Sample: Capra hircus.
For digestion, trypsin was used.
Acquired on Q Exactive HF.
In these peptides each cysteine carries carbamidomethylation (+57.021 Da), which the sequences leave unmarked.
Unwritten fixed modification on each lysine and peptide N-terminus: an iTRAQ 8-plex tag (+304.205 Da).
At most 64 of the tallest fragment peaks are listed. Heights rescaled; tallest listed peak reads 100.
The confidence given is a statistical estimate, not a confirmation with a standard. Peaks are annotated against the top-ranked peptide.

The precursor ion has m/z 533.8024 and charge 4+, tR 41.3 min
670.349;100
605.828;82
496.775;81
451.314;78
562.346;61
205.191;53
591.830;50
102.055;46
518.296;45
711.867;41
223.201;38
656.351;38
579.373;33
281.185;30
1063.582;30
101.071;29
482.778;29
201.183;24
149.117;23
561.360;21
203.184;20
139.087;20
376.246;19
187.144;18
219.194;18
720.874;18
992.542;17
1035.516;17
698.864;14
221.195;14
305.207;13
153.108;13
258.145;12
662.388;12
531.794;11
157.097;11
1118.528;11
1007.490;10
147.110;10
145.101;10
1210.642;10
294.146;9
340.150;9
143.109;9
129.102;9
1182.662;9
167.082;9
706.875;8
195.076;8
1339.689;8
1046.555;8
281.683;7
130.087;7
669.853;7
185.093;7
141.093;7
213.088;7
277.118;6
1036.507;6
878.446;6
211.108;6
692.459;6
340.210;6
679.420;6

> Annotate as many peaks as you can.
m/z 451.314: y1
m/z 579.373: y2
m/z 692.459: y3
m/z 376.246: b1
m/z 679.420: b3
m/z 340.210: b3++
m/z 992.542: b6
m/z 496.775: b6++
m/z 1063.582: b7
m/z 1210.642: b8
m/z 605.828: b8++
m/z 1339.689: b9
m/z 670.349: b9++
m/z 720.874: b10++
m/z 561.360: y2-H2O
m/z 562.346: y2-NH3
m/z 281.683: y2-NH3++
m/z 669.853: y9-H2O++
m/z 662.388: b3-NH3
m/z 1046.555: b7-NH3
m/z 711.867: b10-H2O++
m/z 157.097: internal-PS-CO
m/z 167.082: internal-PS-H2O
m/z 185.093: internal-PS
m/z 277.118: internal-FE
m/z 101.071: Imm-Q
m/z 102.055: Imm-E

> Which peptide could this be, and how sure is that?
AFRPSEAFETLQK - 0.99